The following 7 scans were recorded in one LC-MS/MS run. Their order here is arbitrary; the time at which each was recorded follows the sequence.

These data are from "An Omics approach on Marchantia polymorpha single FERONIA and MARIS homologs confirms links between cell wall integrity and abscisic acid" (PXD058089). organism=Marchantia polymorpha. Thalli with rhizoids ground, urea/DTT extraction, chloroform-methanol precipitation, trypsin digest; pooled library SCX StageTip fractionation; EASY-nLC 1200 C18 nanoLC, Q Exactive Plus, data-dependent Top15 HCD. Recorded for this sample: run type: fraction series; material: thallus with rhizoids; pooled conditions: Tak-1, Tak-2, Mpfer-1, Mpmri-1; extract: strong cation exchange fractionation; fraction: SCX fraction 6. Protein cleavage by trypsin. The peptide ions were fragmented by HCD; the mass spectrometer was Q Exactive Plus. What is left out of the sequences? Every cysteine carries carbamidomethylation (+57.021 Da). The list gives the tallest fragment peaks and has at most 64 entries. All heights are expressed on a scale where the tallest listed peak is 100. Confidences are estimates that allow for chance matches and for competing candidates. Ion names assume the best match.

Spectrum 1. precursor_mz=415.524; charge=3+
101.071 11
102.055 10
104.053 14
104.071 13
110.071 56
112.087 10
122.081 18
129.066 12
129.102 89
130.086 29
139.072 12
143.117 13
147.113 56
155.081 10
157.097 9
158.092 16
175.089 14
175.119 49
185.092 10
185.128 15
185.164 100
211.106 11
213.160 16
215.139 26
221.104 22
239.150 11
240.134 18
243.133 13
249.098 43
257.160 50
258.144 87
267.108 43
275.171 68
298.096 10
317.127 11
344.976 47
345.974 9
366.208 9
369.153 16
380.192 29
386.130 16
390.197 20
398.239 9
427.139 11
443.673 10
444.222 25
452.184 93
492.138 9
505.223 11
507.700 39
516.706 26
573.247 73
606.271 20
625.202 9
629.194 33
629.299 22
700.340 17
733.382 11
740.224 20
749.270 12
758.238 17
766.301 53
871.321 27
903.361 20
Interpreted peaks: 185.164 [a2]; 452.184 [y7(2+)]; 129.102 [y1-H2O]; 258.144 [y2-NH3]; 573.247 [y9(2+)]; 275.171 [y2]; 147.113 [y1]; 110.071 [imm. H]; 766.301 [y6]; 257.160 [y2-H2O]; 249.098 [int(EH-H2O)]; 267.108 [int(EH)]; 507.700 [y8-H2O(2+)]; 380.192 [int(LEH)]; 130.086 [y1-NH3]; 215.139 [int(LE-CO)]; 516.706 [y8(2+)]; 903.361 [y7]; 390.197 [y3]; 606.271 [y5]; 240.134 [b4(2+)]; 213.160 [b2]; 243.133 [int(LE)]; 749.270 [y6-NH3]; 101.071 [imm. Q]; 505.223 [y4]; 427.139 [int(EHC)]; 298.096 [int(HC)]; 443.673 [y7-NH3(2+)]; 102.055 [imm. E]; 492.138 [int(CTDD)]
Candidate peptides: {"VLEHCTDDQK": 0.99}
Elution time: 9.5 minutes

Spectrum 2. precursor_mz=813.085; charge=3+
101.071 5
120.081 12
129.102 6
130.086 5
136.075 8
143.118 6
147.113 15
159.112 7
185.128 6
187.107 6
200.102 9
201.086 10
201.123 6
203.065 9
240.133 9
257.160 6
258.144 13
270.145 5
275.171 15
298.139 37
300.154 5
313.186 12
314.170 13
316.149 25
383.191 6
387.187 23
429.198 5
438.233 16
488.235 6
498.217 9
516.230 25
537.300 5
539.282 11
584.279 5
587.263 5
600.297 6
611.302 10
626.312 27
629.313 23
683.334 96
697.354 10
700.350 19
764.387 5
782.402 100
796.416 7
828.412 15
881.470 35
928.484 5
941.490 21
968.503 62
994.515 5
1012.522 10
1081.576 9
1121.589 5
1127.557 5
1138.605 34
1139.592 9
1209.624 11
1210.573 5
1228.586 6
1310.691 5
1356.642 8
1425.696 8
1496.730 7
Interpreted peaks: 782.402 [y7]; 683.334 [y6]; 968.503 [y9]; 298.139 [b3-H2O]; 881.470 [y8]; 1138.605 [y11]; 626.312 [y5]; 516.230 [b5]; 316.149 [b3]; 387.187 [b4]; 629.313 [b6]; 941.490 [b9]; 700.350 [b7]; 438.233 [y3]; 147.113 [y1]; 275.171 [y2]; 828.412 [b8]; 258.144 [y2-NH3]; 314.170 [int(LAE)]; 313.186 [int(LAQ)]; 539.282 [y4]; 611.302 [b6-H2O]; 201.086 [int(AE)]; 1012.522 [b10]; 498.217 [b5-H2O]; 200.102 [int(AQ)]; 203.065 [b2]; 1081.576 [y10]; 136.075 [imm. Y]; 1356.642 [b14]; 796.416 [y16-H2O(2+)]; 159.112 [int(SV-CO)]; 129.102 [y1-H2O]; 257.160 [y2-H2O]; 187.107 [int(SV)]; 488.235 [a5]; 185.128 [int(LA)]; 201.123 [int(SL)]; 1228.586 [b12]; 383.191 [y7-NH3(2+)]; 300.154 [int(LAD)]; 1310.691 [y13]; 764.387 [y7-H2O]; 1121.589 [y11-NH3]; 130.086 [y1-NH3]; 994.515 [b10-H2O]; 101.071 [imm. Q]; 1127.557 [b11]; 270.145 [y4(2+)]
Candidate peptides: {"DSLAELAQLADTAGLSVVGSTYQK": 0.99}
Elution time: 98.7 minutes

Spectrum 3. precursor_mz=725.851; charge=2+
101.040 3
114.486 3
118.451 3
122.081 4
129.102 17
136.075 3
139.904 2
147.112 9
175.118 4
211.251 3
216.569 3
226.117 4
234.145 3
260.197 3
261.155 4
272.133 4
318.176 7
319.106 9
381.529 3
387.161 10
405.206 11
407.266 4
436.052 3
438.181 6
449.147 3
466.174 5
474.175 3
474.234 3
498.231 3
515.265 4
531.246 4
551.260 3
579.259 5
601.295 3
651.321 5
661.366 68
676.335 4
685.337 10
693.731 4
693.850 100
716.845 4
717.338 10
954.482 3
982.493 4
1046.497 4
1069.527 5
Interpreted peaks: 693.850 [prec-CH4SO(2+)]; 129.102 [y1-H2O]; 405.206 [y4]; 717.338 [prec-NH3(2+)]; 387.161 [b3]; 147.112 [y1]; 318.176 [y3]; 1069.527 [b10-CH4SO]; 272.133 [b2]; 716.845 [prec-H2O(2+)]; 982.493 [b9-CH4SO]; 1046.497 [b9]; 261.155 [y2]; 601.295 [b5]
Candidate peptides: {"RDDLTGM[+15.9949]QLSGNK": 0.99}
Elution time: 27.4 minutes

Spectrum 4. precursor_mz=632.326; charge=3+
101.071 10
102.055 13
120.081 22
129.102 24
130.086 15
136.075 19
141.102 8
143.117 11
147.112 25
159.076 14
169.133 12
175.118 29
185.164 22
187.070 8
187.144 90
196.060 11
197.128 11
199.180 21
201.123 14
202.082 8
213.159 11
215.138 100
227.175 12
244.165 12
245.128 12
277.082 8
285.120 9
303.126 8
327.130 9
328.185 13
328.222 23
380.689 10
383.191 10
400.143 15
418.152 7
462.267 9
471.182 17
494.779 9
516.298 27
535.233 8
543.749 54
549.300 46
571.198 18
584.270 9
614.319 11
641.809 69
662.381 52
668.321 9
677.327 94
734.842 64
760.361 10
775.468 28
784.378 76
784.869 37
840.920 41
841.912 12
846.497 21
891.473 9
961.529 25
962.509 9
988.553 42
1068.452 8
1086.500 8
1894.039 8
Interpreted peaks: 215.138 [b2]; 677.327 [y13(2+)]; 187.144 [a2]; 784.378 [y15(2+)]; 641.809 [y12(2+)]; 734.842 [y14(2+)]; 543.749 [y10(2+)]; 840.920 [y16(2+)]; 175.118 [y1]; 516.298 [y4]; 328.222 [b3]; 185.164 [int(IV-CO)]; 199.180 [int(LI-CO)]; 571.198 [int(PGGDED)]; 159.076 [int(DA-CO)]; 102.055 [imm. E]; 328.185 [int(IVD)]; 227.175 [int(LI)]; 213.159 [int(IV)]; 197.128 [b2-H2O]; 101.071 [imm. Q]; 760.361 [y6]; 383.191 [int(VDAP)]; 380.689 [y6(2+)]; 668.321 [y13-H2O(2+)]; 327.130 [int(PGGD)]; 584.270 [y11-H2O(2+)]; 535.233 [y10-NH3(2+)]; 1086.500 [y10]; 187.070 [int(DA)]
Candidate peptides: {"TLIVDAPVPGGDEDGQRR": 0.99}
Elution time: 63.9 minutes

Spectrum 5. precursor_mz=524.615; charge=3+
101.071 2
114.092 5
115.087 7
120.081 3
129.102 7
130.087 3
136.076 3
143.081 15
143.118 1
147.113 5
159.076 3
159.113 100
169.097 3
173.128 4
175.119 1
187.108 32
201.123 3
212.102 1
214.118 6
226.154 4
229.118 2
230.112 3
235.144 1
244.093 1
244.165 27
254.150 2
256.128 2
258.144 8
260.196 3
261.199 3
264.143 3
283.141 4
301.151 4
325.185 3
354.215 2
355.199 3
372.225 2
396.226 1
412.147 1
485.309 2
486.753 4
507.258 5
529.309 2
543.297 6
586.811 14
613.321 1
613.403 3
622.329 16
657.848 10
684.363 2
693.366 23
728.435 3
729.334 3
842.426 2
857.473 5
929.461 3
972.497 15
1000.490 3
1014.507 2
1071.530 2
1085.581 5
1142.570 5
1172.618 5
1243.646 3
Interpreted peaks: 159.113 [a2]; 187.108 [b2]; 244.165 [y2]; 693.366 [y13(2+)]; 622.329 [y11(2+)]; 143.081 [int(AA)]; 972.497 [y8]; 586.811 [y10(2+)]; 657.848 [y12(2+)]; 258.144 [b3]; 115.087 [int(AA-CO)]; 129.102 [y1-H2O]; 214.118 [int(AAA)]; 543.297 [y9(2+)]; 1085.581 [y9]; 857.473 [y7]; 147.113 [y1]; 1172.618 [y10]; 226.154 [y2-H2O]; 301.151 [int(AAAS)]; 173.128 [int(SL-CO)]; 486.753 [y8(2+)]; 728.435 [y6]; 613.403 [y5]; 230.112 [int(AAS)]; 130.087 [y1-NH3]; 201.123 [int(SL)]; 169.097 [b2-H2O]; 1243.646 [y11]; 159.076 [int(AS)]; 355.199 [y3-NH3]; 372.225 [y3]; 684.363 [y13-H2O(2+)]; 354.215 [y3-H2O]; 485.309 [y4]; 101.071 [imm. Q]; 229.118 [int(LD)]; 212.102 [int(AAS-H2O)]; 613.321 [y11-H2O(2+)]
Candidate peptides: {"SVAAASLDEDKLQPK": 0.99}
Elution time: 48.3 minutes

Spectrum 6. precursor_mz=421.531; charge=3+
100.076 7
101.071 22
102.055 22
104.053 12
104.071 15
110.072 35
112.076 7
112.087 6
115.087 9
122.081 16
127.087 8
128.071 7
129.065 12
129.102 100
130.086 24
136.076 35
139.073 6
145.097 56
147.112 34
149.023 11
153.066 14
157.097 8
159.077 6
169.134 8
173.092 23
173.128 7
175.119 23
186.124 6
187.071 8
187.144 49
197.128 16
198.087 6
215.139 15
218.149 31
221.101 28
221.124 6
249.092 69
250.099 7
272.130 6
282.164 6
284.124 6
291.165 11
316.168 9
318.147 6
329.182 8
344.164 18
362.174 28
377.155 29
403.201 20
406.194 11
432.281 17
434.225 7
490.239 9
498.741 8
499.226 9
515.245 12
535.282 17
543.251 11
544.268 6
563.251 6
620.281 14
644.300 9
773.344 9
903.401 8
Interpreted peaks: 129.102 [y1-H2O]; 110.072 [imm. H]; 147.112 [y1]; 377.155 [b3]; 221.101 [a2]; 130.086 [y1-NH3]; 101.071 [imm. Q]; 102.055 [imm. E]; 291.165 [y3]; 406.194 [y4]; 543.251 [y5]; 490.239 [b4]; 499.226 [y9-NH3(2+)]; 644.300 [y6]; 773.344 [y7]; 498.741 [y9-H2O(2+)]; 186.124 [y2-H2O]; 272.130 [y5(2+)]
Candidate peptides: {"[-17.0265]-QHQIETHDSGK": 0.99}
Elution time: 12.4 minutes

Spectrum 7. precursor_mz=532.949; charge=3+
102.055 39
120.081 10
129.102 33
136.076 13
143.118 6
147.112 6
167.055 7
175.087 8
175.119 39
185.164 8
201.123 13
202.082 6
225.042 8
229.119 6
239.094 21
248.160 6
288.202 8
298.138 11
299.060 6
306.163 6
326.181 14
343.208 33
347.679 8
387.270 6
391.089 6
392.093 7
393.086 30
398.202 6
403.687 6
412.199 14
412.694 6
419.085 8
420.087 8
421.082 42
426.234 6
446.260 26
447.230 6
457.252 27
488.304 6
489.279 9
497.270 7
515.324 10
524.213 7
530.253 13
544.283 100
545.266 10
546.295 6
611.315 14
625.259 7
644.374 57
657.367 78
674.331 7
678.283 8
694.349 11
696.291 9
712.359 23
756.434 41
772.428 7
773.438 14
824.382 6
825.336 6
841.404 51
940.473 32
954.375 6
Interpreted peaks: 544.283 [y5]; 657.367 [y6]; 841.404 [b8]; 756.434 [y7]; 102.055 [imm. E]; 175.119 [y1]; 343.208 [y3]; 940.473 [b9]; 457.252 [y4]; 712.359 [b7]; 326.181 [y3-NH3]; 412.199 [b8-H2O(2+)]; 611.315 [b6]; 201.123 [int(LS)]; 694.349 [b7-H2O]; 298.138 [int(PAE)]; 347.679 [b7-H2O(2+)]; 497.270 [b5]; 412.694 [b8-NH3(2+)]; 426.234 [b4]; 824.382 [b8-NH3]; 229.119 [int(EV)]; 202.082 [int(SN)]; 306.163 [b6(2+)]
Candidate peptides: {"KPAEANTEVLSNPAR": 0.99}
Elution time: 35.0 minutes